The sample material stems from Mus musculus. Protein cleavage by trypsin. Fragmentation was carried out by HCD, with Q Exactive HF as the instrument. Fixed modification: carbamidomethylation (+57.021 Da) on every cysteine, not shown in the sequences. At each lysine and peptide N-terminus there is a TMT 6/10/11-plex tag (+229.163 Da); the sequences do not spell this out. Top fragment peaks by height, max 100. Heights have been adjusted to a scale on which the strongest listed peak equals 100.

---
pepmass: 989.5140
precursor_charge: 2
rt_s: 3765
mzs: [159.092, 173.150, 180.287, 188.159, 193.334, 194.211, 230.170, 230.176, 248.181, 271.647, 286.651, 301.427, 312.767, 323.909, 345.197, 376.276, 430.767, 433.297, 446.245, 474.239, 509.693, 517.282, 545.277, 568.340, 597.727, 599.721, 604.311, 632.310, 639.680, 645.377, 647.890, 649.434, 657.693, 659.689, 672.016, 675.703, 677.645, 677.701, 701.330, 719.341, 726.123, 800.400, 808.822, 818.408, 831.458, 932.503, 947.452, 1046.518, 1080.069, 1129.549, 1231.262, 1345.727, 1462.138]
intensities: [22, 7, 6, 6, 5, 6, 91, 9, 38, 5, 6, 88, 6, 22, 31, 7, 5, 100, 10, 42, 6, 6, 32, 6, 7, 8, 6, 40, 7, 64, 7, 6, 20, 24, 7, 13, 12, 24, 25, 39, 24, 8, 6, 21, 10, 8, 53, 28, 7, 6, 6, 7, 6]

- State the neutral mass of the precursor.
  It is 1977.013 Da, since (m/z − 1.00728) × 2 gives that value.

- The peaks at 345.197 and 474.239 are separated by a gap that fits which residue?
  Gap 129.042: glutamate (E), residue mass 129.043.

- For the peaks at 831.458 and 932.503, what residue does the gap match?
  The peaks are 101.045 apart, matching threonine (T) with residue mass 101.048.

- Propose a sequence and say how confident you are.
  DEASSVEVTWPDGK
Match probability: 0.99

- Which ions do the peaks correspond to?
    159.092 immonium W
  230.170 whole tag
  345.197 b1
  376.276 y1
  433.297 y2
  446.245 a2
  474.239 b2
  517.282 a3
  545.277 b3
  604.311 a4
  632.310 b4
  645.377 y4
  701.330 b5-H2O
  719.341 b5
  800.400 b6-H2O
  818.408 b6
  831.458 y5
  932.503 y6
  947.452 b7
  1046.518 b8
  1129.549 b9-H2O